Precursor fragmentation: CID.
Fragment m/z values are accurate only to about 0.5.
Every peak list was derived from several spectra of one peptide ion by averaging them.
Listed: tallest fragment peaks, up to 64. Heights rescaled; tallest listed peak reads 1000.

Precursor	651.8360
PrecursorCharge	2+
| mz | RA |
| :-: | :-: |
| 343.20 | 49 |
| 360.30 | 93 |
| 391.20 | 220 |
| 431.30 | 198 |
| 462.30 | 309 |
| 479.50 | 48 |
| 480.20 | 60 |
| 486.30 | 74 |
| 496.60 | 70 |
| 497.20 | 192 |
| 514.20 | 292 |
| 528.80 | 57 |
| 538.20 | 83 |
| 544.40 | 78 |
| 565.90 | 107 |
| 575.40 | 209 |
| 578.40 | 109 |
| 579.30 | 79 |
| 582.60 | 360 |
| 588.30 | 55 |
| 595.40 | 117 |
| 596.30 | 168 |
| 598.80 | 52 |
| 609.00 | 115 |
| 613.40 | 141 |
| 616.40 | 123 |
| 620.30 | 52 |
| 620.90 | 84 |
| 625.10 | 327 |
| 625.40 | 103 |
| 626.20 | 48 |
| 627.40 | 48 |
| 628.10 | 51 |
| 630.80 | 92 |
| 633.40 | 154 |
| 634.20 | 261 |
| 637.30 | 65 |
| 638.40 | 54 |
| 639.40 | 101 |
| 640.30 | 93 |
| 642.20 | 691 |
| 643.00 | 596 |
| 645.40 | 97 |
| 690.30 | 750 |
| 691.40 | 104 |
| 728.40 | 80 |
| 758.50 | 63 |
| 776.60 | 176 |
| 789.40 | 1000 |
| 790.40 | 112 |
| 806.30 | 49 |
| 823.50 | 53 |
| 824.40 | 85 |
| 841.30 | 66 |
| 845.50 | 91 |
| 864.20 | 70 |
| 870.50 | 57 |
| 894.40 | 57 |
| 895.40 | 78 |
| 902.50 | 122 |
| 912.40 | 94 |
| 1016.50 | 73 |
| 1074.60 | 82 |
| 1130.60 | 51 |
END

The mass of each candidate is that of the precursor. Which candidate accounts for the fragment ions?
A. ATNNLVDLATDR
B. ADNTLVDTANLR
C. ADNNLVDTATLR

A

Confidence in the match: near certain
Peak labels:
y7: 789.40
y6: 690.30
y4: 462.30
b5: 514.20
y3: 391.20
y5: 575.40
b5-NH3: 497.20
b6-NH3: 596.30
b6: 613.40
y11++: 616.40
y8: 902.50
b6-H2O: 595.40
y7 iso1: 790.40
y10++: 565.90
y6 iso1: 691.40
b9: 912.40
b8-NH3: 824.40
b7: 728.40
b9-NH3: 895.40
a5: 486.30
y9: 1016.50
b8: 841.30
b9-H2O: 894.40
b8-H2O: 823.50
y10: 1130.60